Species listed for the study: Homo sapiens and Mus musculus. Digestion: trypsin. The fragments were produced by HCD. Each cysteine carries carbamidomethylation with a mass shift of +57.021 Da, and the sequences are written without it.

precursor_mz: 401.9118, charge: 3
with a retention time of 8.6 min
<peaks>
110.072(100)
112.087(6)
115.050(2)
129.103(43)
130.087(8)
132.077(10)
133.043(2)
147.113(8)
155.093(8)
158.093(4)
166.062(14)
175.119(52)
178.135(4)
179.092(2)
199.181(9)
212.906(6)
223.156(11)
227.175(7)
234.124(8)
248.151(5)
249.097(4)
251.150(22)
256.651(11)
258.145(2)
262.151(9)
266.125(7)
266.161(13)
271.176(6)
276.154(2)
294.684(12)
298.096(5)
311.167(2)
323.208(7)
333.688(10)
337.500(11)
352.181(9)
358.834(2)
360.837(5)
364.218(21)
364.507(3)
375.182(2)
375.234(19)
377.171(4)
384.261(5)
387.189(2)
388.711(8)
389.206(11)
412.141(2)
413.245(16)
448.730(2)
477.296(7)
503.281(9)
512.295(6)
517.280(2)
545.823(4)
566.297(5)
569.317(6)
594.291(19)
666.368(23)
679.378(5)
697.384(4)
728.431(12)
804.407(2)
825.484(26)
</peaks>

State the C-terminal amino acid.
Lysine, i.e. K.

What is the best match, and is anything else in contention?
1) LHKPPKVQEK [almost certain]

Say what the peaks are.
m/z 147.11: y1
m/z 276.15: y2
m/z 503.28: y4
m/z 728.43: y6
m/z 825.48: y7
m/z 413.25: y7++
m/z 477.30: y8++
m/z 545.82: y9++
m/z 364.22: y9+++
m/z 251.15: b2
m/z 129.10: y1-H2O
m/z 130.09: y1-NH3
m/z 258.15: y2-H2O
m/z 387.19: y3-NH3
m/z 223.16: a2
m/z 323.21: internal KPP
m/z 679.38: internal PPKVQE
m/z 110.07: immonium H